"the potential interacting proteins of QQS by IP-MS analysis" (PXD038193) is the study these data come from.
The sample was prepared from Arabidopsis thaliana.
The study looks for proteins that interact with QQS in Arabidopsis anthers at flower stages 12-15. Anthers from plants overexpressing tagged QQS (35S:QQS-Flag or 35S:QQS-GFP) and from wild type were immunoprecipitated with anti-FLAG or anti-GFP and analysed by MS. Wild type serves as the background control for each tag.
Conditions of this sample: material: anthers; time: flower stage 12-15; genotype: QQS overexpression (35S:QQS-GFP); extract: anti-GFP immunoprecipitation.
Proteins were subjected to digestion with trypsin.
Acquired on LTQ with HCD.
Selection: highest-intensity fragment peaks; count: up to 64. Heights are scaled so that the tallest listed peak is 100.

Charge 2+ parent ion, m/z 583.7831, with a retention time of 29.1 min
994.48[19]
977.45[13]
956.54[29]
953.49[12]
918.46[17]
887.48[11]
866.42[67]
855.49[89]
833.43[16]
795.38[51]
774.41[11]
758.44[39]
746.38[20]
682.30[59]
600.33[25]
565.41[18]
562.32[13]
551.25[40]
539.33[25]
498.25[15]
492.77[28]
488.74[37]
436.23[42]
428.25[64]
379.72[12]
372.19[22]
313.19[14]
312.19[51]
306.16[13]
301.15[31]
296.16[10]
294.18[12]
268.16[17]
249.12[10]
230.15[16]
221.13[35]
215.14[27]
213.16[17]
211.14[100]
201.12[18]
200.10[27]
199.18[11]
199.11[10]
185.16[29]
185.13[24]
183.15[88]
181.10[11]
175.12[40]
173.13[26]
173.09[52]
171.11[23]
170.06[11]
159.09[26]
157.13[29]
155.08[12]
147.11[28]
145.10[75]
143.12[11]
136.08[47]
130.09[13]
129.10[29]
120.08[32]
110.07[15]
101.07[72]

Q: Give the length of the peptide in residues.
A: 10 residues long.

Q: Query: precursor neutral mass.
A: It is 1165.552 Da, since (m/z − 1.00728) × 2 gives that value.

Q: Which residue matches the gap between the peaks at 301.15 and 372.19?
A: The match is alanine (A): gap 71.04, residue mass 71.04.

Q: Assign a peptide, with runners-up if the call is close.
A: TAQALMDFNR
Confidence: very high, 99%

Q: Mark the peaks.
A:
immonium Q 101.07
immonium F 120.08
a2 145.10
b2-H2O 155.08
b2 173.09
y1 175.12
b3 301.15
b4 372.19
y3 436.23
y8-H2O++ 488.74
y4 551.25
y5 682.30
y6 795.38
y7 866.42
y8-NH3 977.45
y8 994.48